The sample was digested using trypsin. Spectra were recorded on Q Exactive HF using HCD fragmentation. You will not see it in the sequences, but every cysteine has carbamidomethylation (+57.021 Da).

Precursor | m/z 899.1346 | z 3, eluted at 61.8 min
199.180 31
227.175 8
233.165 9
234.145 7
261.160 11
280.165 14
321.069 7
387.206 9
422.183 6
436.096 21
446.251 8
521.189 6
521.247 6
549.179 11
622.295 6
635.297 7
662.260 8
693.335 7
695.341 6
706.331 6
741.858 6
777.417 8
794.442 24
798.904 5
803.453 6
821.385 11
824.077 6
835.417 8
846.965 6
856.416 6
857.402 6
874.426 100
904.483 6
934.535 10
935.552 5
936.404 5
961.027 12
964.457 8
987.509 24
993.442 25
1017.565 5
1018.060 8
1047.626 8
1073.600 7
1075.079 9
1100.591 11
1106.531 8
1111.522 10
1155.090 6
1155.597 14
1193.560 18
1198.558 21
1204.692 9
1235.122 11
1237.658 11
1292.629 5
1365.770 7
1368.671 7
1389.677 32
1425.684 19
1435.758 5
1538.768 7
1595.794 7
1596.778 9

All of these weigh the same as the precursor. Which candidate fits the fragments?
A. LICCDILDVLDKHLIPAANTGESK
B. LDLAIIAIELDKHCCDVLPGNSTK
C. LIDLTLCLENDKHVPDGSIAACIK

A.

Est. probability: 0.99
Identified fragments: 234.145 is y2 | 521.247 is y5 | 635.297 is y6 | 706.331 is y7 | 874.426 is y9 | 987.509 is y10 | 1100.591 is y11 | 1237.658 is y12 | 1365.770 is y13 | 846.965 is y16(2+) | 904.483 is y17(2+) | 961.027 is y18(2+) | 1017.565 is y19(2+) | 1075.079 is y20(2+) | 1155.090 is y21(2+) | 1235.122 is y22(2+) | 227.175 is b2 | 387.206 is b3 | 662.260 is b5 | 1595.794 is b13 | 856.416 is y9-H2O | 857.402 is y9-NH3 | 199.180 is a2 | 321.069 is int CC | 436.096 is int CCD | 549.179 is int ICCD | 1018.060 is y19(2+) M+1 | 1155.597 is y21(2+) M+1